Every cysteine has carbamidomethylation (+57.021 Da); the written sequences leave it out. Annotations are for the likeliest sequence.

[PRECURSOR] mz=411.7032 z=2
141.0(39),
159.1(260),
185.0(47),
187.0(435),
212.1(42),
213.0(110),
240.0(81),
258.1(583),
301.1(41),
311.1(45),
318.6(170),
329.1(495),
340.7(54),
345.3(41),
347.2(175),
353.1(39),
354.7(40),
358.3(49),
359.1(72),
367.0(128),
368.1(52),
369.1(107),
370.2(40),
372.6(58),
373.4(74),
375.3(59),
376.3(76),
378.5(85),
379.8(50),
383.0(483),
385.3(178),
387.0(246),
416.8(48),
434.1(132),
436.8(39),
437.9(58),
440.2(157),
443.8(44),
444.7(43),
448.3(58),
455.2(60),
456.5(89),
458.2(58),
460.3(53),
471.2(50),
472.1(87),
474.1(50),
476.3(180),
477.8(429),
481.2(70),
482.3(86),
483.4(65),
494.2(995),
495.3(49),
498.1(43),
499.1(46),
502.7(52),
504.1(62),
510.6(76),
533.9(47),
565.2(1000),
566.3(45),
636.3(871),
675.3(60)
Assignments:
ion	m/z
y3 +KAE	347.2
y4 +F	494.2
y5 +A	565.2
y6 +A	636.3
y6++	318.6
b2 +DA	187.0
b3 +A	258.1
b4 +A	329.1
b7 +FKA	675.3
b3-H2O	240.0
b4-H2O	311.1
b5-H2O	458.2
a2	159.1
a4	301.1
b5 or y4-H2O	476.3
y4 isotope	495.3
y5 isotope	566.3
Possible sequences: {"DAAAFKAE": "almost certain, 99%"}
Elemental formula: C36H55N9O13 | Calculated monoisotopic mass: 821.3919 Da | Explained intensity: 57% | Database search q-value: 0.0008 | Precursor neutral mass: 821.392 Da | Order taken from the database: D1-A2, K6-A7

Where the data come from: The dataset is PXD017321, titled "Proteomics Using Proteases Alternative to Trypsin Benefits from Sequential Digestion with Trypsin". Derived from Schizosaccharomyces pombe OY26. Recorded for this sample: strain: oy26; material: whole cell lysate; extract: in-gel digest with AspN. The proteins had been digested by Asp-N. Mass spectrometer: LTQ Orbitrap Elite. Fragmentation method: CID. Fragment masses are of low resolution, good to about 0.5 m/z.